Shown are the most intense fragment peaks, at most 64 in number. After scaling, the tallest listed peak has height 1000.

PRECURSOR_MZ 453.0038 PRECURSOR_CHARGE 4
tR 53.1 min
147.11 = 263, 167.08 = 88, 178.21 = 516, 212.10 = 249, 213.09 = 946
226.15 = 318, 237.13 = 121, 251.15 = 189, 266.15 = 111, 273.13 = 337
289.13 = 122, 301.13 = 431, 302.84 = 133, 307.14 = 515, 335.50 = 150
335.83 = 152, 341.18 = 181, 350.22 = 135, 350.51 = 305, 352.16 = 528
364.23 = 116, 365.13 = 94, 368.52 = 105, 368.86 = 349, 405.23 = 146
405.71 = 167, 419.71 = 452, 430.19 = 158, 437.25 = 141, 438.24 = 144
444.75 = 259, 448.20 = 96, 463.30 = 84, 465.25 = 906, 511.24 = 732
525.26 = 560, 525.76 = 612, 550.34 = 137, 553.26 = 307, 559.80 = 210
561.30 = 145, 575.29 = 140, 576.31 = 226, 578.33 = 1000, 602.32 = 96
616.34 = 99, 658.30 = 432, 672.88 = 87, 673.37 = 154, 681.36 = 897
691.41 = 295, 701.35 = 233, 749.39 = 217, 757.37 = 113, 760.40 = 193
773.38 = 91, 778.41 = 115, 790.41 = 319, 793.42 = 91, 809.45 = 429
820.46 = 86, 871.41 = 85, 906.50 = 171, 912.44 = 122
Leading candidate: IDVHLLPDPKKDQYK (confident, 99%)
Elemental formula: C83H133N21O24 | Precursor mass error: +1.6 ppm | Explained intensity: 38% | Cleavages seen: 9 of 14 | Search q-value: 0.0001
Assigned peaks: y1 = 147.11, y7^3+ = 302.84, int(VHL) = 350.22, int(DVH) = 352.16, int(HLL) = 364.23, y6^2+ = 405.23, a4 = 437.25, y3 = 438.24, y7-18^2+ = 444.75, int(VHLL) = 463.30, b4 = 465.25, a5 = 550.34, y4 = 553.26, y9^2+ = 559.80, b5 = 578.33, y10^2+ = 616.34, y11^2+ = 672.88, y5 = 681.36, b6 = 691.41, int(PKKDQY) = 760.40, y6 = 809.45, y7 = 906.50
Probable second peptide in the scan: HYFPRHPNVFGFC(+57.02)K/4 at m/z 452.22, with b2 = 301.13, y2 = 307.14, b3 = 448.20, y4 = 511.24, y5 = 658.30, b5 = 701.35, y6 = 757.37, y7 = 871.41

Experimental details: The sample analysed here came from Macaca mulatta. The sample: material: depleted plasma; health: cortical injury of primary motor cortex; time: 14 days after injury (before second infusion). Digested with trypsin. Recorded with HCD fragmentation (instrument: Orbitrap Fusion Lumos).